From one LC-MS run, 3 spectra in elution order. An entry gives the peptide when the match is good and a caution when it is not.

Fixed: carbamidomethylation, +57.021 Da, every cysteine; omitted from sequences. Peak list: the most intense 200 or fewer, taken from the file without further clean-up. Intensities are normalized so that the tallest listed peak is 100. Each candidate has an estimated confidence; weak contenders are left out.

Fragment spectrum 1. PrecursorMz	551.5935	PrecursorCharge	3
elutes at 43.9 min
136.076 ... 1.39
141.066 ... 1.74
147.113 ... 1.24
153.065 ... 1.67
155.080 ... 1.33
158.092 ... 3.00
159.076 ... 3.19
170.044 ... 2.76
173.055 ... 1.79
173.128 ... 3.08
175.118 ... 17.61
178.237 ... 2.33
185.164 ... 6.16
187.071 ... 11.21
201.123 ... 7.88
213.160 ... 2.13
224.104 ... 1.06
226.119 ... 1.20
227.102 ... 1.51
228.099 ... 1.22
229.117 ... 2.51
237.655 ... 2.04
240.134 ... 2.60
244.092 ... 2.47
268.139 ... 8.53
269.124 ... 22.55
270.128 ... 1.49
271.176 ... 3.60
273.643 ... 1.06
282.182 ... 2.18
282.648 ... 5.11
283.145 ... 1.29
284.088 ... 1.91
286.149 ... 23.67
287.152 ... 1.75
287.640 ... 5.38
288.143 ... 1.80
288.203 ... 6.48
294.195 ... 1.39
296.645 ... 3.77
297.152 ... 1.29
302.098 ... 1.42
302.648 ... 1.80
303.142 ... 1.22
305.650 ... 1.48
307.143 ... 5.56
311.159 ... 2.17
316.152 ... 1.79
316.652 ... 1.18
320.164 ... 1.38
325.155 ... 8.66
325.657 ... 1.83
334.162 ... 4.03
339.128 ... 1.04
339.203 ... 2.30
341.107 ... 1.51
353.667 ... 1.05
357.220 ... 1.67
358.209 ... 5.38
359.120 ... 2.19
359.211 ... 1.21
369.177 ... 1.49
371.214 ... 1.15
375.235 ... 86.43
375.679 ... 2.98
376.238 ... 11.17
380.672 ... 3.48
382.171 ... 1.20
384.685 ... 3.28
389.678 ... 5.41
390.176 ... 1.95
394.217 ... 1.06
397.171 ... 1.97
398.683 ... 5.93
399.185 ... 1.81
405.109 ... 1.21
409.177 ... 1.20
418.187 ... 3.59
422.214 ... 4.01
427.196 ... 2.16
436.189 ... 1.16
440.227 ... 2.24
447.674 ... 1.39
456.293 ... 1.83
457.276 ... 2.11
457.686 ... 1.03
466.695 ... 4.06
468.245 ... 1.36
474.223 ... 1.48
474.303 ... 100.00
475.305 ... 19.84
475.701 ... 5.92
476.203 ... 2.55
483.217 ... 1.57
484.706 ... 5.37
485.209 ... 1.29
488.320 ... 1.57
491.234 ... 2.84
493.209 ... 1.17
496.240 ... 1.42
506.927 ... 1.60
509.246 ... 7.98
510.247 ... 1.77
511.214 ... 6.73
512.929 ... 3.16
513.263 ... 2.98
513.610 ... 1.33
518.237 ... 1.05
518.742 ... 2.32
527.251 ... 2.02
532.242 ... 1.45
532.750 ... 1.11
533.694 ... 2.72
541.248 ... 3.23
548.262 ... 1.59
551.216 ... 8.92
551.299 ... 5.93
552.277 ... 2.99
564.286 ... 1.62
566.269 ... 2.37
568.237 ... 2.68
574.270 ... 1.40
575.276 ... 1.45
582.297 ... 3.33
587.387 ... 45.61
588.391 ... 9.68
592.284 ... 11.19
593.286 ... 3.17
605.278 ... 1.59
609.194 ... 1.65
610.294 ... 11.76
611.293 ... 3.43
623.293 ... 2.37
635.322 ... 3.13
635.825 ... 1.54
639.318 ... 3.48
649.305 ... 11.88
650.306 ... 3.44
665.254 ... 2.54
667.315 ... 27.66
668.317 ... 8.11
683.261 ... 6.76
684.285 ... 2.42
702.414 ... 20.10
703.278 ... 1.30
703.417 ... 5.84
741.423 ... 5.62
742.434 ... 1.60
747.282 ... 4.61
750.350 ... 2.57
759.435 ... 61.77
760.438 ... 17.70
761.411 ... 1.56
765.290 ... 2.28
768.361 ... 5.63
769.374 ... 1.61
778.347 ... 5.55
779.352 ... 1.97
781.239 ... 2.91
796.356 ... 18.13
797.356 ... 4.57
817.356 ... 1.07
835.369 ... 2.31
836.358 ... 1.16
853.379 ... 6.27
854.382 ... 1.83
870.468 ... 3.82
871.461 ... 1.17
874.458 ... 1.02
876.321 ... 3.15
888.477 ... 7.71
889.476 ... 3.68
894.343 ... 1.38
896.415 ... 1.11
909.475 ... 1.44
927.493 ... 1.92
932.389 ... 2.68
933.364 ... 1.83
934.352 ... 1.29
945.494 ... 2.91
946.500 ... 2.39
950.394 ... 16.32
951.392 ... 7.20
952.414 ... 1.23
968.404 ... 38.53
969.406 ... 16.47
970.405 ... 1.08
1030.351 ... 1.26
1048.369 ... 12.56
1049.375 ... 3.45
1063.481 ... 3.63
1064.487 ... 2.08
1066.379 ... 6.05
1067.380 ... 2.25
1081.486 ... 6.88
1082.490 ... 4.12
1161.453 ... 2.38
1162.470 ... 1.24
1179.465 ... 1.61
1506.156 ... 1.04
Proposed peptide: ERPGS(ph)TGEGDLVSLR, 0.70; else ERPGST(ph)GEGDLVSLR, 0.25
The site of the modification is ambiguous.
Ion assignments for the first candidate: y1 at 175.118, y2 at 288.203, y3 at 375.235, y4 at 474.303, y4²⁺ at 237.655, y5 at 587.387, y5²⁺ at 294.195, y6 at 702.414, y7 at 759.435, y8 at 888.477, y9 at 945.494, b2 at 286.149, b4 at 440.227, b7 at 765.290, b8²⁺ at 447.674, b10 at 1066.379, b10²⁺ at 533.694, b11 at 1179.465, y1-NH3 at 158.092, y2-NH3 at 271.176, y3-H2O at 357.220, y3-NH3 at 358.209, y4-H2O at 456.293, y4-NH3 at 457.276, y7-H2O at 741.423, y7-H2O²⁺ at 371.214, y8-H2O at 870.468, y9-H2O at 927.493, y13-H3PO4²⁺ at 635.322, b2-H2O at 268.139, b2-NH3 at 269.124, b4-H2O at 422.214, b5-H3PO4 at 509.246, b6-H3PO4 at 610.294, b6-H3PO4²⁺ at 305.650, b7-H3PO4 at 667.315, b7-H2O at 747.282, b7-H3PO4²⁺ at 334.162, b8-H3PO4 at 796.356, b8-H2O at 876.321, b8-H3PO4²⁺ at 398.683, b9-H3PO4 at 853.379, b9-H3PO4²⁺ at 427.196, b10-H3PO4 at 968.404, b10-H2O at 1048.369, b10-H3PO4²⁺ at 484.706, b11-H3PO4 at 1081.486, b11-H2O at 1161.453, b11-H3PO4²⁺ at 541.248, internal TG-H2O at 141.066, internal PG at 155.080, internal TG at 159.076, internal GD at 173.055, internal SL-CO at 173.128, internal LV-CO at 185.164, internal GE at 187.071, internal SL at 201.123, internal LV at 213.160, internal DL at 229.117, internal GEG at 244.092, internal EGD-H2O at 284.088, internal EGD at 302.098, internal GEGD at 359.120, internal PGS(ph)TGE at 609.194, b2-NH3 iso1 at 270.128, b2 iso1 at 287.152, y3-NH3 iso1 at 359.211, y3 iso1 at 376.238, b8-H3PO4²⁺ iso1 at 399.185, y4 iso1 at 475.305, b10-H3PO4²⁺ iso1 at 485.209, b5-H3PO4 iso1 at 510.247, y5 iso1 at 588.391, b6-H3PO4 iso1 at 611.293, y13-H3PO4²⁺ iso1 at 635.825, b7-H3PO4 iso1 at 668.317, y6 iso1 at 703.417, y7 iso1 at 760.438, b8-H3PO4 iso1 at 797.356, b9-H3PO4 iso1 at 854.382, y8 iso1 at 889.476, y9 iso1 at 946.500, b10-H3PO4 iso1 at 969.406, b10-H3PO4 iso2 at 970.405, b10-H2O iso1 at 1049.375, b10 iso1 at 1067.380, b11-H3PO4 iso1 at 1082.490

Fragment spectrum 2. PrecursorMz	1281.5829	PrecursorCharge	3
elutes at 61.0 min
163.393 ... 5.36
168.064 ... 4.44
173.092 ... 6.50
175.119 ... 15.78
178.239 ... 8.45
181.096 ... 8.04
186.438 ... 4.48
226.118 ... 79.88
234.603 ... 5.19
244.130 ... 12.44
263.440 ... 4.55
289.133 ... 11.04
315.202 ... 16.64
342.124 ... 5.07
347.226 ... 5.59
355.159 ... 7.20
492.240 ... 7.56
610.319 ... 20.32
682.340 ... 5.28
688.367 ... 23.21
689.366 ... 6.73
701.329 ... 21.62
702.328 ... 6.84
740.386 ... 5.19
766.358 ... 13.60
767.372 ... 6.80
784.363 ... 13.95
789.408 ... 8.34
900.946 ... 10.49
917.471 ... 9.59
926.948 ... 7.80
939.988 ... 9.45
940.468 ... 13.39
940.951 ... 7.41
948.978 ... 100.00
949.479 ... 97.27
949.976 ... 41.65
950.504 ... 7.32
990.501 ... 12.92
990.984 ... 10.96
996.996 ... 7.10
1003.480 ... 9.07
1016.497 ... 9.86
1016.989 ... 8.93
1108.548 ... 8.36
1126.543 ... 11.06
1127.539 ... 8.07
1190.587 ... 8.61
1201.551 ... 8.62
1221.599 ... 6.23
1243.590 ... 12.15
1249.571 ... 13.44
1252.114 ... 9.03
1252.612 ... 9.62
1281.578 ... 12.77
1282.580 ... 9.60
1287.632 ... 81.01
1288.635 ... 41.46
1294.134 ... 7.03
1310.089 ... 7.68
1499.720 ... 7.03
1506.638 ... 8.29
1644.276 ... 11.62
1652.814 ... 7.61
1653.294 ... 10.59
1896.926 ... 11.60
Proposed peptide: ATAVPDSLCKT(ph)PEDIST(ph)PPEGTKPCLQTPVTSER, 0.50; else ATAVPDS(ph)LCKTPEDIST(ph)PPEGTKPCLQTPVTSER, 0.30; else another sequence or form, 0.20
The site of the modification is ambiguous.
Ion assignments for the first candidate: y1 at 175.119, y4 at 492.240, y6 at 688.367, y7 at 789.408, y8 at 917.471, y10 at 1190.587, y11 at 1287.632, y17 at 1896.926, y17²⁺ at 948.978, y23²⁺ at 1310.089, b2 at 173.092, b3 at 244.130, y17-H2O²⁺ at 939.988, y17-NH3²⁺ at 940.468, y18-H3PO4²⁺ at 990.501, b3-H2O at 226.118, b11-H3PO4 at 1126.543, precursor³⁺ at 1281.578, internal CK at 289.133, internal PPEGTK at 610.319, internal PDSLCK at 701.329, y6 iso1 at 689.366, internal PDSLCK iso1 at 702.328, y17²⁺ iso1 at 949.479, y17²⁺ iso2 at 949.976, b11-H3PO4 iso1 at 1127.539, y11 iso1 at 1288.635

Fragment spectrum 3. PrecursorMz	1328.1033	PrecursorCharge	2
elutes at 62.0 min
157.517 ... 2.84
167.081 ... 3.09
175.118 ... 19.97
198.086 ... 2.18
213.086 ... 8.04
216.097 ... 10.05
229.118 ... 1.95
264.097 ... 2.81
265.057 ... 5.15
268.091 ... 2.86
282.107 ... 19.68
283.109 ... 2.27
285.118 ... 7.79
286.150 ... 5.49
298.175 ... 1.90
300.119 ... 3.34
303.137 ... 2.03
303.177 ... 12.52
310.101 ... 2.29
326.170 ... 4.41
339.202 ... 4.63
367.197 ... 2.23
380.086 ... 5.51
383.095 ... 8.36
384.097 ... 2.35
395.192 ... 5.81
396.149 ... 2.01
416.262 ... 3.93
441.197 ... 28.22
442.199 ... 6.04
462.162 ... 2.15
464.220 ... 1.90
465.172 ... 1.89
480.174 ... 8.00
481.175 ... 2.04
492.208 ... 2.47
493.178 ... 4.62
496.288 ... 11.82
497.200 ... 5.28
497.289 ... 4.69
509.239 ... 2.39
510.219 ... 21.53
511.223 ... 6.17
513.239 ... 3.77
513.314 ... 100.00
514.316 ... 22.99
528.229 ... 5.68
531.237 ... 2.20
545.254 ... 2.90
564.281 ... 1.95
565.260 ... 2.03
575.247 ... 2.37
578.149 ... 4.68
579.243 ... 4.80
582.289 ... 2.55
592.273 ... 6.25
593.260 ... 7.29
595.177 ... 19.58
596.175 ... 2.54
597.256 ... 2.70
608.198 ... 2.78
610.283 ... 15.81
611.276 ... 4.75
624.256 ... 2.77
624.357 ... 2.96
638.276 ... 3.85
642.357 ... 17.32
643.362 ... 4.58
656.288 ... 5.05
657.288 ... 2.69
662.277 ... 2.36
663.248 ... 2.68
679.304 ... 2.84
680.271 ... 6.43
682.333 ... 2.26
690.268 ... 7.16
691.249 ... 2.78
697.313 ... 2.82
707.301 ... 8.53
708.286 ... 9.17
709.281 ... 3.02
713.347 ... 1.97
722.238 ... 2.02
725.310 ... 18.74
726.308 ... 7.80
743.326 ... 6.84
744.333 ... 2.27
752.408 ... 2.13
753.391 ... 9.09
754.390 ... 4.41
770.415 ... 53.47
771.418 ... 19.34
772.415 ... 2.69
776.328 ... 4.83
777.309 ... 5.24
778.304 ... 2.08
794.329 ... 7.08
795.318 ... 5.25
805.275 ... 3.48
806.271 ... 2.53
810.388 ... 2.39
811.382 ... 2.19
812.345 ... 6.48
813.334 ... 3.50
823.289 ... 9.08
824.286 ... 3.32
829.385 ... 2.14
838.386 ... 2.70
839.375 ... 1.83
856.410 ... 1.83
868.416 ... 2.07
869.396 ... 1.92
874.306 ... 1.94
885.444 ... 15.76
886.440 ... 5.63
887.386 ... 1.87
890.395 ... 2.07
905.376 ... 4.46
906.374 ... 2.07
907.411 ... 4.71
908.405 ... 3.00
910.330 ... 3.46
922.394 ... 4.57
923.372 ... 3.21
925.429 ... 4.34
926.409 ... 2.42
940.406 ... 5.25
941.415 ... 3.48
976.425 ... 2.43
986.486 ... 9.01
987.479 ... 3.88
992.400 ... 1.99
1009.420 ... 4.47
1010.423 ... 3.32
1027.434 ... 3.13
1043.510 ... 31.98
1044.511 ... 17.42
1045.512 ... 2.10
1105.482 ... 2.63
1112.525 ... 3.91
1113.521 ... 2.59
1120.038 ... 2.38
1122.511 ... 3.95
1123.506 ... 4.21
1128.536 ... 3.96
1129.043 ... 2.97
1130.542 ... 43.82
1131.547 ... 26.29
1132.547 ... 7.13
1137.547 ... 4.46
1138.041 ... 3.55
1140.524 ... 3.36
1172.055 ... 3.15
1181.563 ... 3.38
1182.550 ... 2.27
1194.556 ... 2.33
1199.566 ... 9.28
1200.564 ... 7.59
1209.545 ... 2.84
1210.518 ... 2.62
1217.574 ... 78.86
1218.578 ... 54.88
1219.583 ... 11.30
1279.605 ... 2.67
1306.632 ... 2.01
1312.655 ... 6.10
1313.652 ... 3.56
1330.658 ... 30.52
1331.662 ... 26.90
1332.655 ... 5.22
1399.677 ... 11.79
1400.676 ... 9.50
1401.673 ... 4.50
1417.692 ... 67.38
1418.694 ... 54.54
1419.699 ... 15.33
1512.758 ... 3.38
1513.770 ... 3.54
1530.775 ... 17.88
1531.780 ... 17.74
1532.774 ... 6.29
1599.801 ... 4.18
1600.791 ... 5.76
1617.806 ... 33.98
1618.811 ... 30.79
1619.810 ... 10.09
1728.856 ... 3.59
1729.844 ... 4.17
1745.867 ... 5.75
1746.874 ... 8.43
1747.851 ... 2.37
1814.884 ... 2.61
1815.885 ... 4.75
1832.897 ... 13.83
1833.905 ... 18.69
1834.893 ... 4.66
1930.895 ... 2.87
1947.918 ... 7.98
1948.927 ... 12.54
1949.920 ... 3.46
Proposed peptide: TNS(ph)PDLDSQSLSLSSGTDQEPLQR, 0.90
Calculated mass: 2654.1709 Da; Precursor error: +8.0 ppm
Ion assignments: y1 at 175.118, y2 at 303.177, y3 at 416.262, y4 at 513.314, y5 at 642.357, y6 at 770.415, y7 at 885.444, y8 at 986.486, y9 at 1043.510, y10 at 1130.542, y11 at 1217.574, y12 at 1330.658, y13 at 1417.692, y14 at 1530.775, y15 at 1617.806, y16 at 1745.867, y17 at 1832.897, y18 at 1947.918, b2 at 216.097, b3 at 383.095, b5 at 595.177, b7 at 823.289, y2-NH3 at 286.150, y4-NH3 at 496.288, y6-H2O at 752.408, y6-NH3 at 753.391, y7-NH3 at 868.416, y10-H2O at 1112.525, y11-H2O at 1199.566, y12-H2O at 1312.655, y13-H2O at 1399.677, y14-H2O at 1512.758, y15-H2O at 1599.801, y15-NH3 at 1600.791, y17-H2O at 1814.884, y17-NH3 at 1815.885, y18-NH3 at 1930.895, y21-NH3²⁺ at 1128.536, b2-H2O at 198.086, b3-H3PO4 at 285.118, b5-H3PO4 at 497.200, b5-NH3 at 578.149, b6-H3PO4 at 610.283, b7-H3PO4 at 725.310, b7-H2O at 805.275, b8-H3PO4 at 812.345, b9-H3PO4 at 940.406, b10-H3PO4 at 1027.434, b11-H3PO4 at 1140.524, internal PD at 213.086, internal DL at 229.118, internal S(ph)P at 265.057, internal PDL at 326.170, internal PLQ at 339.202, internal S(ph)PD at 380.086, internal PDLD at 441.197, internal PDLDS at 528.229, internal PDLDSQ at 656.288, b3 iso1 at 384.097, internal PDLD iso1 at 442.199, y4-NH3 iso1 at 497.289, y4 iso1 at 514.316, b5 iso1 at 596.175, y5 iso1 at 643.362, internal PDLDSQ iso1 at 657.288, b7-H3PO4 iso1 at 726.308, y6-NH3 iso1 at 754.390, y6 iso1 at 771.418, y6 iso2 at 772.415, b7-H2O iso1 at 806.271, b7 iso1 at 824.286, y7 iso1 at 886.440, b9-H3PO4 iso1 at 941.415, y9 iso1 at 1044.511, y9 iso2 at 1045.512, y10-H2O iso1 at 1113.521, y21-NH3²⁺ iso1 at 1129.043, y10 iso1 at 1131.547, y10 iso2 at 1132.547, y11-H2O iso1 at 1200.564, y11 iso1 at 1218.578, y11 iso2 at 1219.583, y12-H2O iso1 at 1313.652, y12 iso1 at 1331.662, y12 iso2 at 1332.655, y13-H2O iso1 at 1400.676, y13-H2O iso2 at 1401.673, y13 iso1 at 1418.694, y13 iso2 at 1419.699, y14-H2O iso1 at 1513.770, y14 iso1 at 1531.780, y14 iso2 at 1532.774, y15 iso1 at 1618.811, y15 iso2 at 1619.810, y16 iso1 at 1746.874, y17 iso1 at 1833.905, y18 iso1 at 1948.927, y18 iso2 at 1949.920

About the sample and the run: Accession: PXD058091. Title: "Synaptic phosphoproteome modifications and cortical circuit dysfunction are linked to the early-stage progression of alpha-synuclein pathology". The sample was prepared from Mus musculus. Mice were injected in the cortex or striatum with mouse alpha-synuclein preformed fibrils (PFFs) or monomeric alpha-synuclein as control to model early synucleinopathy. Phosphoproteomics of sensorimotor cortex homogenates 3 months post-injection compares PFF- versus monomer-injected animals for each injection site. The sample: strain: C57; material: sensorimotor cortex homogenate; treatment: alpha-synuclein preformed fibrils; time: 3 months post-injection; extract: phosphopeptide enrichment (PolyMAC). Digest: trypsin. The fragmentation method was HCD, and the measurements were made on Orbitrap Fusion Lumos.